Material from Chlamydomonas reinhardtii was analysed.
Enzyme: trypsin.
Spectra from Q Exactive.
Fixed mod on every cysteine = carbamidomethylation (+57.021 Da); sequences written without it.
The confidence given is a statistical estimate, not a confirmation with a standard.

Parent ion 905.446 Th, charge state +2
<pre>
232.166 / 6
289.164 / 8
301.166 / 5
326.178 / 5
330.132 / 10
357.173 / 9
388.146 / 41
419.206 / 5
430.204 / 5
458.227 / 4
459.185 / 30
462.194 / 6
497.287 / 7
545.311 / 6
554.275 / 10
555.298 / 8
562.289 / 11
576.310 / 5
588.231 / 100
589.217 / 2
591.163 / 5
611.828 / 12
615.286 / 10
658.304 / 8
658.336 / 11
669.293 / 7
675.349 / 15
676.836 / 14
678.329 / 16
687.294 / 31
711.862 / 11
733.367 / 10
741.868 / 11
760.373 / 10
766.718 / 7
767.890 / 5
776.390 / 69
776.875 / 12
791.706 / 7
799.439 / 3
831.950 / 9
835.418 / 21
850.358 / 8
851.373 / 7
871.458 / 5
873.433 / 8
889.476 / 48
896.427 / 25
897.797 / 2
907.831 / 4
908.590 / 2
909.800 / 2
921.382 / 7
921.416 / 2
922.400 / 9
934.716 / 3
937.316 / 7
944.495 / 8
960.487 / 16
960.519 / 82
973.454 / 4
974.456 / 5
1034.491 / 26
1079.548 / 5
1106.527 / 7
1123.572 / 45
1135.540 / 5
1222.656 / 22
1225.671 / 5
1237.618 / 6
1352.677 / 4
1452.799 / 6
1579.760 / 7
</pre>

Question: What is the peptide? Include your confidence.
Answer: [-17.0265]-QFEAEVYALTKEEGGR - very likely, 90%

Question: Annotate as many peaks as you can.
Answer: 588.231 b5+, 960.519 y9+, 776.390 y7+, 889.476 y8+, 1123.572 y10+, 388.146 b3+, 687.294 b6+, 459.185 b4+, 1034.491 b9+, 896.427 prec-H2O++, 1222.656 y11+, 675.349 y6+, 611.828 y11++, 711.862 y13++, 562.289 y10++, 330.132 internal-EAE, 289.164 y3+, 658.304 y6-NH3+, 850.358 b7+, 1106.527 y10-NH3+, 921.382 b8+, 669.293 b6-H2O+, 871.458 y8-H2O+, 1135.540 b10+

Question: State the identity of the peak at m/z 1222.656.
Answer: m/z 1222.656 is identified as y11+, representing the last 11 residues (VYALTKEEGGR), charge 1+.

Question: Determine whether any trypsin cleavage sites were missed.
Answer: 1 left uncut: after K11.

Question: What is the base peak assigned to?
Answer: m/z 588.231 is b5+: the first 5 residues (QFEAE), charge 1+.

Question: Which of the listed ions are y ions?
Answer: y3, y6, y7, y8, y9, y10, y11 and y13.